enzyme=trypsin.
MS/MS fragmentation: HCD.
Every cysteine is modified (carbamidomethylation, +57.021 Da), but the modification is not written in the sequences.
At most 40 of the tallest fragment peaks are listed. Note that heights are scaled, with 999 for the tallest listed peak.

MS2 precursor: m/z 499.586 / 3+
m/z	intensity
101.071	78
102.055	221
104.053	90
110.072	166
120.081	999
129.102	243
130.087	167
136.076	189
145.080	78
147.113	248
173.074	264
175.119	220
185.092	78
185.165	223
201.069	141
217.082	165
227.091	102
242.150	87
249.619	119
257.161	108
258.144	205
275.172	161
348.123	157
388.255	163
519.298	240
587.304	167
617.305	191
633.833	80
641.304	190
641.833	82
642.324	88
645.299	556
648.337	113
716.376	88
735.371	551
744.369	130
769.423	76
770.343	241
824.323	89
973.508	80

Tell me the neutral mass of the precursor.
The value is 1495.736 Da, the product of (m/z − 1.00728) and 3.

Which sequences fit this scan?
ETERFVSEMLQK (confidence 0.99)

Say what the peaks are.
120.08  Imm-F
645.30  b5-H2O
735.37  y6
147.11  y1
129.10  y1-H2O
519.30  y4
102.06  a1
258.14  y2-NH3
130.09  y1-NH3
217.08  int(SE)
388.26  y3
275.17  y2
348.12  int(SEM)
744.37  b6-H2O
249.62  b4-H2O 2+
648.34  y5
257.16  y2-H2O
104.05  Imm-M
242.15  int(LQ)
633.83  y10 2+
101.07  Imm-Q